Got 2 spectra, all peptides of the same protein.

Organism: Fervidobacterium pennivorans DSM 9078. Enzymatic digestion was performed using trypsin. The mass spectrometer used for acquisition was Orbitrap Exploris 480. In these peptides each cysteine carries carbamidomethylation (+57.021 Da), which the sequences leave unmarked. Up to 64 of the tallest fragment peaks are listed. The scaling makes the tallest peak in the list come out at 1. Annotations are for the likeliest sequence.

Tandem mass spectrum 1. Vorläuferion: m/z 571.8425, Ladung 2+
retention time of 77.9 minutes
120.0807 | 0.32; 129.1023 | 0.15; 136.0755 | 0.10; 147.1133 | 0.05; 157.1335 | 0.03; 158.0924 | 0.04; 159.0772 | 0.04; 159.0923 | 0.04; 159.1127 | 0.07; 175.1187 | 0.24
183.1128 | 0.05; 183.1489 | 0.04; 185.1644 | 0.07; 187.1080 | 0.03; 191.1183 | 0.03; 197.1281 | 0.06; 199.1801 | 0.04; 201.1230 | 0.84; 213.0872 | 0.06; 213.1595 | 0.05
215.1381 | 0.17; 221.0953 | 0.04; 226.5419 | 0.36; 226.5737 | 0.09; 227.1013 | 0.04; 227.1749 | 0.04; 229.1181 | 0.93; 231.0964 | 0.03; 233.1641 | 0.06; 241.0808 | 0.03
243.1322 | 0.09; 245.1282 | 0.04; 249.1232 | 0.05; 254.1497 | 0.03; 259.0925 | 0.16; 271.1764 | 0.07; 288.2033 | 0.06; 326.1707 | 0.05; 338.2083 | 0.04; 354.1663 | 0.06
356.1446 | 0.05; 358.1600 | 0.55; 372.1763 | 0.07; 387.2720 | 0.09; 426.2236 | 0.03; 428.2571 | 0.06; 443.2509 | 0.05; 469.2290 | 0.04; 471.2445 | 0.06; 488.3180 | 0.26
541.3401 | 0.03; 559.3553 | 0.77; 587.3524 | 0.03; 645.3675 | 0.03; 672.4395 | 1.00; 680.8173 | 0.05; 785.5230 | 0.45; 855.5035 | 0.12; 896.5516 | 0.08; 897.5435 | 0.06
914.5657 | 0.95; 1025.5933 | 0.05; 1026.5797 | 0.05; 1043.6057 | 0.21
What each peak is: [(672.4395, "y6"), (914.5657, "y8"), (229.1181, "b2"), (201.1230, "a2"), (559.3553, "y5"), (358.1600, "b3"), (785.5230, "y7"), (488.3180, "y4"), (175.1187, "y1"), (1043.6057, "y9"), (215.1381, "int. EI-CO"), (259.0925, "int. EE"), (387.2720, "y3"), (243.1322, "int. EI"), (896.5516, "y8-H2O"), (271.1764, "y2-NH3"), (185.1644, "int. VL-CO"), (372.1763, "int. EEI"), (471.2445, "b4"), (354.1663, "int. EEI-H2O"), (897.5435, "y8-NH3"), (288.2033, "y2"), (1025.5933, "y9-H2O"), (213.1595, "int. VL"), (1026.5797, "y9-NH3"), (443.2509, "a4"), (199.1801, "int. IL-CO"), (158.0924, "y1-NH3"), (227.1749, "int. IL"), (541.3401, "y5-H2O"), (241.0808, "int. EE-H2O"), (231.0964, "int. EE-CO")]
Leading candidate: VEEILATVLR
Posterior probability: 0.99

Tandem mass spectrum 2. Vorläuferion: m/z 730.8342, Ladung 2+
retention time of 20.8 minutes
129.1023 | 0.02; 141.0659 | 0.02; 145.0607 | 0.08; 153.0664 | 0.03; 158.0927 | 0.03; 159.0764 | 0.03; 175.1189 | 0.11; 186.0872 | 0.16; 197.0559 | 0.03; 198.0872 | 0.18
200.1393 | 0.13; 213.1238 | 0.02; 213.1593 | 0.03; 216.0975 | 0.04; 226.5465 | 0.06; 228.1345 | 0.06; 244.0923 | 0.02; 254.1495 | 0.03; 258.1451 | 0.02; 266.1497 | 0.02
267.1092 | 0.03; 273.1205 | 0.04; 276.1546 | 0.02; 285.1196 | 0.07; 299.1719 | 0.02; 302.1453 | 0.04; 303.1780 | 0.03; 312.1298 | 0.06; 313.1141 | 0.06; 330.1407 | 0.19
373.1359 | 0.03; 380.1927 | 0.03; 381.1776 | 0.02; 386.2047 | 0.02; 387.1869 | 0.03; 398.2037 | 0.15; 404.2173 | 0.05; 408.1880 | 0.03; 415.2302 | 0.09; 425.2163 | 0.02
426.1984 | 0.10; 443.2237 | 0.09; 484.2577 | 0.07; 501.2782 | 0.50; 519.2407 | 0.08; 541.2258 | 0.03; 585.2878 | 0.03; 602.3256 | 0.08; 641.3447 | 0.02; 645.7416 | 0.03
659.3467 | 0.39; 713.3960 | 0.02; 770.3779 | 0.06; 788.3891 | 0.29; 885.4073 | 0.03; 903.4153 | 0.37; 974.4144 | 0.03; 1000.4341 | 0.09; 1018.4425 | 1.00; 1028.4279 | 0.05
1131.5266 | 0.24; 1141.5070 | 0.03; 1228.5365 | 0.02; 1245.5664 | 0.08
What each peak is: [(1018.4425, "y9"), (501.2782, "y4"), (659.3467, "y6"), (903.4153, "y8"), (788.3891, "y7"), (1131.5266, "y10"), (330.1407, "b4"), (198.0872, "b3-H2O"), (186.0872, "int. AN"), (200.1393, "int. NI-CO"), (175.1189, "y1"), (426.1984, "b5-NH3"), (415.2302, "a5"), (443.2237, "b5"), (1000.4341, "y9-H2O"), (145.0607, "b2"), (602.3256, "y5"), (1245.5664, "y11"), (770.3779, "y7-H2O"), (228.1345, "int. NI"), (313.1141, "b4-NH3"), (312.1298, "b4-H2O"), (302.1453, "a4"), (216.0975, "b3"), (273.1205, "int. SAN"), (541.2258, "b6-NH3"), (303.1780, "y2"), (158.0927, "y1-NH3"), (159.0764, "int. SA"), (885.4073, "y8-H2O"), (1228.5365, "y11-NH3"), (425.2163, "b5-H2O"), (386.2047, "int. SANI"), (141.0659, "int. SA-H2O"), (299.1719, "int. ANI")]
Leading candidate: GSANIDDEGTPTQR
Posterior probability: 0.99

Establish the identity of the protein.
Zn-dependent protease-like protein (Ferpe_1909, H9UEL5).

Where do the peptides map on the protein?
VEEILATVLR (10-19), GSANIDDEGTPTQR (292-305).

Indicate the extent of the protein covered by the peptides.
Sequence coverage is 5% (24 of 465 residues).